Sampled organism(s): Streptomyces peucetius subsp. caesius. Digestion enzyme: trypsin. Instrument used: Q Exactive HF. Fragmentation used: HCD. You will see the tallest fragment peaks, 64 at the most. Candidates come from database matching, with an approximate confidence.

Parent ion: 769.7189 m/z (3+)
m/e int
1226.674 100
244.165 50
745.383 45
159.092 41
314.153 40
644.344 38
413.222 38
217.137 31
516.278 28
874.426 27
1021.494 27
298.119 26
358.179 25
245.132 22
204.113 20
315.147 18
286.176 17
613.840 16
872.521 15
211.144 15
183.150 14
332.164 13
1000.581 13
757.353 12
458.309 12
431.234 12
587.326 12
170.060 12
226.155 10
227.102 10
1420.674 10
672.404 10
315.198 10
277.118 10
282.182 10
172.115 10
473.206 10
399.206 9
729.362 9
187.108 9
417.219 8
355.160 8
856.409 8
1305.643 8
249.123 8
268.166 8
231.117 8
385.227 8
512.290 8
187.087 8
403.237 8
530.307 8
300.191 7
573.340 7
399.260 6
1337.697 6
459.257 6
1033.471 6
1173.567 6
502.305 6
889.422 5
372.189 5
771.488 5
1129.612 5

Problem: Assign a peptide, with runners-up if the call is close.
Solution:
1) MLSVVPLM(+15.99)N(+0.98)GGGLFETGAGGSAPK [very high, 98%]

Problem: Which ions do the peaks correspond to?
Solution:
int. PL-CO: 183.15
int. SV: 187.11
int. PL: 211.14
a2: 217.14
y2-H2O: 226.16
y2: 244.17
b2: 245.13
int. FE-CO: 249.12
int. SVV-H2O: 268.17
int. FE: 277.12
int. LSV-H2O: 282.18
int. SVV: 286.18
int. LSV: 300.19
b3-H2O: 314.15
b3: 332.16
int. PLM(+15.99): 358.18
int. LSVV: 399.26
a4: 403.24
b4-H2O: 413.22
b4: 431.23
y5: 459.26
int. PLM(+15.99)N(+0.98): 473.21
b5-H2O: 512.29
y6: 516.28
y9: 745.38
y10-H2O: 856.41
y10: 874.43
y19^2: 889.42
y11: 1021.49
b12: 1173.57
y15: 1305.64
y16: 1420.67